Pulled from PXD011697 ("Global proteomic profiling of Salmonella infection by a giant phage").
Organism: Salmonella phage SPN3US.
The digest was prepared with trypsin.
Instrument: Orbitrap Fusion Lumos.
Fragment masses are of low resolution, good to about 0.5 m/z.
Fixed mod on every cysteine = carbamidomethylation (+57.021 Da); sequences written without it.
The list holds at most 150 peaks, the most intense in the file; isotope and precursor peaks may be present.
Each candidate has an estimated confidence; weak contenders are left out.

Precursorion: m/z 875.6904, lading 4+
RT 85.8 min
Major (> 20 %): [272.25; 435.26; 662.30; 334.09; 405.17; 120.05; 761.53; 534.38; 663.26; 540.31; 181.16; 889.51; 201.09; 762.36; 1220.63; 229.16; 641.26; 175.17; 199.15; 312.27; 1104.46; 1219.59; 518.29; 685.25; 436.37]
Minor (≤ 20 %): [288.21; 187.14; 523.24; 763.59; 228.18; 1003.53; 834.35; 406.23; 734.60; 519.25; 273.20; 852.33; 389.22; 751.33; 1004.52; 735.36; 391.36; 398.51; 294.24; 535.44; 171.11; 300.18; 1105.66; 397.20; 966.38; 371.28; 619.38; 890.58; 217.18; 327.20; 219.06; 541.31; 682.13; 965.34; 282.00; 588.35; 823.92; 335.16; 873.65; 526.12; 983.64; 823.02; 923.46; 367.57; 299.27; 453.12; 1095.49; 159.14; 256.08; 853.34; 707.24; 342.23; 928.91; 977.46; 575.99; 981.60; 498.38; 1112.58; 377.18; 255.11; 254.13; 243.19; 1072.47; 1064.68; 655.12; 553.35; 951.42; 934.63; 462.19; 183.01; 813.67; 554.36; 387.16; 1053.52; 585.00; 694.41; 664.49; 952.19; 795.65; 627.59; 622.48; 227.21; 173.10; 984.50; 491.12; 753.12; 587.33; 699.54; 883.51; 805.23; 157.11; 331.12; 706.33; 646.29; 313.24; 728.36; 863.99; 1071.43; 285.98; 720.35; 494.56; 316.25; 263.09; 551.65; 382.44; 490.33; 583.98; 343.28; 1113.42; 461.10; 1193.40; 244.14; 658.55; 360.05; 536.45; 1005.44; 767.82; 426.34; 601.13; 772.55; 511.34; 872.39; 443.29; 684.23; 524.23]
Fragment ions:
y1: 175.17
y2: 272.25
y3: 435.26
y4: 534.38
y5: 662.30
y6: 761.53
y7: 889.51
y8: 1003.53
y10: 1219.59
b2: 187.14
b3: 334.09
b4: 405.17
b5: 518.29
b6: 619.38
b10: 1071.43
b11 2+: 585.00
b18 2+: 928.91
b19 2+: 977.46
y1-H2O: 157.11
b4-H2O: 387.16
b10-H2O: 1053.52
a2: 159.14
a5: 490.33
immonium F: 120.05
b4 isotope: 406.23
y3 isotope: 436.37
y4 isotope: 535.44
y5 isotope: 663.26
y6 isotope: 762.36
y7 isotope: 890.58
Peptide matches:
#1 ADFAITVEHSPSNVTDATPTLLDTNQVQVYPR, probability 0.99
Modifications: none
Molecular formula: C153H239N41O53
Error: +1.7 ppm
Precursor neutral mass: 3498.732 Da